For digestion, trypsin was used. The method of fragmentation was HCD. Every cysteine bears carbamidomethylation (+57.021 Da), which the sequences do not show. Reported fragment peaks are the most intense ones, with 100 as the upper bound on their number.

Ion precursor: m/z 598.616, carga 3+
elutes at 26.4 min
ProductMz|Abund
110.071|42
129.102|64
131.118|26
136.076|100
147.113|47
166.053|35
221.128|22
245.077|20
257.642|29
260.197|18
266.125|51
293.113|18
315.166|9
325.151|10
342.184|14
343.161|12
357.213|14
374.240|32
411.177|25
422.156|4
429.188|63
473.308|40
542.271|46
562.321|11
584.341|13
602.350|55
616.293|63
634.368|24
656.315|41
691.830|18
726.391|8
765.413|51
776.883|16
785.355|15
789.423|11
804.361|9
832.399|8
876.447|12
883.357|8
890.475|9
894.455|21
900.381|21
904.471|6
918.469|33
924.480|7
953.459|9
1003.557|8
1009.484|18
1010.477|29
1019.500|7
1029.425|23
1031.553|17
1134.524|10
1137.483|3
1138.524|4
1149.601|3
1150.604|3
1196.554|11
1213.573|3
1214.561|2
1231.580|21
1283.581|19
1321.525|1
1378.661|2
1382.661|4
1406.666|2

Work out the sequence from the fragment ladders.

Converting the precursor at m/z 598.616 (3+) to neutral mass gives 1792.826 Da.

Reading the y ions from the C-terminus, with water plus a proton (19.018) as the start:
y1 147.113: +128.095 = K
y2 260.197: +113.084 = L/I
y3 374.240: +114.043 = N
y4 473.308: +99.068 = V
y5 602.350: +129.042 = E
y6 765.413: +163.063 = Y
y7 894.455: +129.042 = E
y8 1009.484: +115.029 = D
y9 1138.524: +129.040 = E
Beyond the last y ion, up to the whole peptide (MH+): 655.31 = a stretch that the mass alone does not identify

b series (read from the N-terminus; start 1.007, a proton):
b2 266.125: +265.118 = a gap, perhaps H + Q
b3 429.188: +163.063 = Y
b4 542.271: +113.083 = L/I
b5 656.315: +114.044 = N
b6 785.355: +129.040 = E
b7 900.381: +115.026 = D
b8 1029.425: +129.044 = E
b10 1321.525: +292.100 = a gap, perhaps E + Y

Sequence with mass gaps: <gap 265.118>YLNEDEYEVNLK. L = Leu or Ile.

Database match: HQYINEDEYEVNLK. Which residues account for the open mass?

- HQ: calculated 265.117, observed 265.118
The whole peptide comes to 1792.827 Da, against 1792.826 measured.

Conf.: 99%
Peak identities: 147.113 [y1] | 260.197 [y2] | 374.240 [y3] | 473.308 [y4] | 602.350 [y5] | 765.413 [y6] | 894.455 [y7] | 1009.484 [y8] | 1138.524 [y9] | 266.125 [b2] | 429.188 [b3] | 542.271 [b4] | 656.315 [b5] | 785.355 [b6] | 900.381 [b7] | 1029.425 [b8] | 1321.525 [b10] | 129.102 [y1-H2O] | 357.213 [y3-NH3] | 584.341 [y5-H2O] | 876.447 [y7-H2O] | 411.177 [b3-H2O] | 883.357 [b7-NH3] | 245.077 [internal ED] | 293.113 [internal EY] | 325.151 [internal EVN-H2O] | 343.161 [internal EVN] | 422.156 [internal EYE] | 110.071 [immonium H] | 136.076 [immonium Y]